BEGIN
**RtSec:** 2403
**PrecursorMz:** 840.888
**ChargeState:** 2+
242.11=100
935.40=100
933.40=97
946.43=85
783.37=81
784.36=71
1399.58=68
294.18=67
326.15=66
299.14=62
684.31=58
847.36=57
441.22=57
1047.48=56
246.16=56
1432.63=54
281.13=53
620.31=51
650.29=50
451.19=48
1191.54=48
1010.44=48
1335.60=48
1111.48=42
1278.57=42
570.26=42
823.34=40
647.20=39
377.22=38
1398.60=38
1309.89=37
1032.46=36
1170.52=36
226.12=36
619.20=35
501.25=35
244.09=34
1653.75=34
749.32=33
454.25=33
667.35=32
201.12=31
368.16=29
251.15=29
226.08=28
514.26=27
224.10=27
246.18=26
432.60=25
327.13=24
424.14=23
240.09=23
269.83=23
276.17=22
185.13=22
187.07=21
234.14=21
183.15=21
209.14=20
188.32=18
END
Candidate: IAPGSGSTYYNEM[Oxidation]FK
Probability: 99%
Mods: oxidation on M13
Elemental formula: C75H109N17O25S
Theoretical neutral mass: 1679.7501 Da
Neutral mass: 1679.761 Da
Peak annotations: 946.43: y7-CH4SO+, 783.37: y6-CH4SO+, 1399.58: y12+, 294.18: y2+, 684.31: y5+, 847.36: y6+, 441.22: y3+, 1047.48: y8-CH4SO+, 620.31: y5-CH4SO+, 1191.54: y10-CH4SO+, 1010.44: y7+, 1111.48: y8+, 1278.57: y11-CH4SO+, 570.26: y4+, 377.22: y3-CH4SO+, 276.17: y2-H2O+, 185.13: b2+

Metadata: Digestion: trypsin. MS/MS on Q Exactive, fragmentation by HCD.